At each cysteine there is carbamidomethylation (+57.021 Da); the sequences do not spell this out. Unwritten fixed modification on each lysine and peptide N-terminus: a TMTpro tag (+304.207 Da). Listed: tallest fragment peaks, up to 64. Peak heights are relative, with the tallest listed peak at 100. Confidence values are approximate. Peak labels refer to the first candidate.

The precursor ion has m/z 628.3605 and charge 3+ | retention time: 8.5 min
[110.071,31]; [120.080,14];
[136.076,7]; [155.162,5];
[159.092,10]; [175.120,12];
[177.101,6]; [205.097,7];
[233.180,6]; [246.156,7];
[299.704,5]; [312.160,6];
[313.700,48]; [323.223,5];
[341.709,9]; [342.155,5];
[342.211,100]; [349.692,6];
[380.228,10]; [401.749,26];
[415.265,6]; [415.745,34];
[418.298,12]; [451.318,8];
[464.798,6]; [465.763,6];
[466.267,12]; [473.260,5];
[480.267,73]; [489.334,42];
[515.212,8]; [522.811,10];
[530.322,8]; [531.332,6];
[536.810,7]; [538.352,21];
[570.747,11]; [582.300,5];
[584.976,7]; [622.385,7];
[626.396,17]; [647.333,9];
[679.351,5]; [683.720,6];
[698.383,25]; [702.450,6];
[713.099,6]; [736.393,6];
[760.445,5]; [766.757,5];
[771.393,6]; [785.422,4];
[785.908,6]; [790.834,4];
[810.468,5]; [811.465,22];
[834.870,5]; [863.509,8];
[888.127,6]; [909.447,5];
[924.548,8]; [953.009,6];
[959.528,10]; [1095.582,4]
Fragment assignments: 451.32 y1 | 538.35 y2 | 698.38 y3 | 349.69 y3^2 | 811.47 y4 | 924.55 y5 | 418.30 b1 | 489.33 b2 | 626.40 b3 | 313.70 b3^2 | 342.21 b4^2 | 415.75 b5^2 | 959.53 b6 | 480.27 b6^2 | 536.81 b7^2 | 177.10 internal GF-28 | 205.10 internal GF | 342.16 internal HGF | 110.07 immonium H | 120.08 immonium F
Leading candidate: LAHGFEILCSK
Match probability: 99%
Mods: only the fixed ones
Chemical formula: C73[13C]14H141N17[15N]4O22S
Precursor error: -1.9 ppm
Matched intensity: 61%
Protein: Protein ecdysoneless homolog (ECD, O95905)
Residues: 304-314
Species: Homo sapiens

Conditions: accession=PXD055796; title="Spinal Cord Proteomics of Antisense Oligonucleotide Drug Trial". Sample origin: Homo sapiens. The proteins had been digested by trypsin. Precursors were fragmented using HCD; instrument: Orbitrap Astral.